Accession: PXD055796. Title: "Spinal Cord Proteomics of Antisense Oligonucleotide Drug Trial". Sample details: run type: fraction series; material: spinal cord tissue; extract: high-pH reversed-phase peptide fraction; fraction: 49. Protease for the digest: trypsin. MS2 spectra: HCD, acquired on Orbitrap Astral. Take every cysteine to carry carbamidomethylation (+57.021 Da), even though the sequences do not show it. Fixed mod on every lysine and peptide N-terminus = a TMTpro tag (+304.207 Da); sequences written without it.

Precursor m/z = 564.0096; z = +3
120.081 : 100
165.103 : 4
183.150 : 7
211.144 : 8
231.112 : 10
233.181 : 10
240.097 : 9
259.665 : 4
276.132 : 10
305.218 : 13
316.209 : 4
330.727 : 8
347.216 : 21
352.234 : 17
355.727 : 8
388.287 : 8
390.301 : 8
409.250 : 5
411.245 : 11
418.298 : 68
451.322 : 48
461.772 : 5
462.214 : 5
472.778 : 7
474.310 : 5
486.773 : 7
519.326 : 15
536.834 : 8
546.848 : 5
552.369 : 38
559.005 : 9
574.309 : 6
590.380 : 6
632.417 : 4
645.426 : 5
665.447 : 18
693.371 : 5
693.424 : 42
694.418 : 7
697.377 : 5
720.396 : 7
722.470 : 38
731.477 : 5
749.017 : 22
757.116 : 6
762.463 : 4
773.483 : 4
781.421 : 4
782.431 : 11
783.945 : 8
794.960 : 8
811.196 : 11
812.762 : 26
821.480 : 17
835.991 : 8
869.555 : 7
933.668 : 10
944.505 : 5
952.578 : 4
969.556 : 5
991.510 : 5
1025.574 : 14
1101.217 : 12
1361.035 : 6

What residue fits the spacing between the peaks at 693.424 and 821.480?
Gap: 128.056 | Match: glutamine (Q) | Residue mass: 128.059

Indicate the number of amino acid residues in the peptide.
9 residues in total.

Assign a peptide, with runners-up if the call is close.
{"LFQQFGLTK": "99%"}

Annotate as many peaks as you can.
* 120.081 = imm F
* 276.132 = int. FQ
* 390.301 = a1
* 418.298 = b1
* 451.322 = y1
* 552.369 = y2
* 665.447 = y3
* 693.424 = b3
* 722.470 = y4
* 821.480 = b4
* 869.555 = y5
* 1025.574 = b6